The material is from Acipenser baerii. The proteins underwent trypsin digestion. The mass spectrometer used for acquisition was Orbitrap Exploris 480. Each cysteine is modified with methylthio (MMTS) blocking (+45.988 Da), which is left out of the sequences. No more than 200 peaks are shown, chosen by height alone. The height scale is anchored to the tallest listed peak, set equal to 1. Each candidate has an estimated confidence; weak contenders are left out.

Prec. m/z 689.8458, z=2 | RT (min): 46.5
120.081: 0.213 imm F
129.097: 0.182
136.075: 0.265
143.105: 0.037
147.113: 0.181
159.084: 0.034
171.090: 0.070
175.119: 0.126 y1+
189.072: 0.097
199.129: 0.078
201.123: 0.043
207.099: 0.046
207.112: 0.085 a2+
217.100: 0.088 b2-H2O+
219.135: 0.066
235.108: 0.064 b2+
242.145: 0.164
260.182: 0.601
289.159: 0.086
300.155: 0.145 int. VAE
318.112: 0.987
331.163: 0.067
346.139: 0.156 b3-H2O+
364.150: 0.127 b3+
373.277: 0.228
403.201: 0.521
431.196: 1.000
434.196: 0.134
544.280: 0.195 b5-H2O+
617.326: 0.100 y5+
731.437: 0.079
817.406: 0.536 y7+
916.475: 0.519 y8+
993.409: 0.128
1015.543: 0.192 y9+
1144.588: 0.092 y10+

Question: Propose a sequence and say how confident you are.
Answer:
1) FSEVVAEEALER	0.99

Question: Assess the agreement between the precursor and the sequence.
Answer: The deviation from the calculated m/z of 689.8461 is -0.4 ppm.

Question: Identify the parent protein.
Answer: Clusterin (EOD39_6311, A0A444UAK6, Acipenser ruthenus), residues 479 to 490; number of other genes with the same peptide: 1.

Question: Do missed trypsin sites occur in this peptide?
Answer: Zero missed sites.

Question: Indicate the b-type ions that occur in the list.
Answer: b2 and b3.